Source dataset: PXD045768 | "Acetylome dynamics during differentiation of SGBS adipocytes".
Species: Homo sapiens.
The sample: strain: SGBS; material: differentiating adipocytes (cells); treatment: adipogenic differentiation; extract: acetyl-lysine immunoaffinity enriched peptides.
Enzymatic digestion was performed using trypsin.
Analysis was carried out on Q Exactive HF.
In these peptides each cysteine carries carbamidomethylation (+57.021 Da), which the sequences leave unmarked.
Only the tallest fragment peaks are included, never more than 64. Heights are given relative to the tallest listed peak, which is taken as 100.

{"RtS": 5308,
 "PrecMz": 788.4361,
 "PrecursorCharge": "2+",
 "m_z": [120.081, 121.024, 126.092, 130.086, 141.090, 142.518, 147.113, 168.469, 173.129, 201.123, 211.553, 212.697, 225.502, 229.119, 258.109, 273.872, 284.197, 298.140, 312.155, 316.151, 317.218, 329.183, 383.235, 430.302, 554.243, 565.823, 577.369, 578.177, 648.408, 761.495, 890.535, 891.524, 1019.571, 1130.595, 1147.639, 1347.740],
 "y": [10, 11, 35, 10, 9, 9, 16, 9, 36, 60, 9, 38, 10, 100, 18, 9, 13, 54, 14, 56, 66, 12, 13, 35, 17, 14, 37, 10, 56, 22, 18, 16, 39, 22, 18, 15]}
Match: VESLQEEIAFLK(ac)K
Reliability: firm
Mods: acetylation on K12
Elemental formula: C72H118N16O23
Theoretical neutral mass: 1574.8556 Da
Precursor error: +1.3 ppm
Matched intensity: 74%
Cleavages seen: 11 of 12
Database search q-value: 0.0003
Protein: Vimentin (VIM, P08670)
Taxon: Homo sapiens
Ion assignments: 120.08 Imm-F, 126.09 Imm-K(ac)-NH3, 130.09 y1-NH3, 147.11 y1, 201.12 a2, 229.12 b2, 258.11 internal QE, 284.20 internal LK(ac), 298.14 b3-H2O, 316.15 b3, 317.22 y2, 329.18 internal SLQ, 430.30 y3, 577.37 y4, 648.41 y5, 761.50 y6, 890.54 y7, 1019.57 y8, 1147.64 y9, 1347.74 y11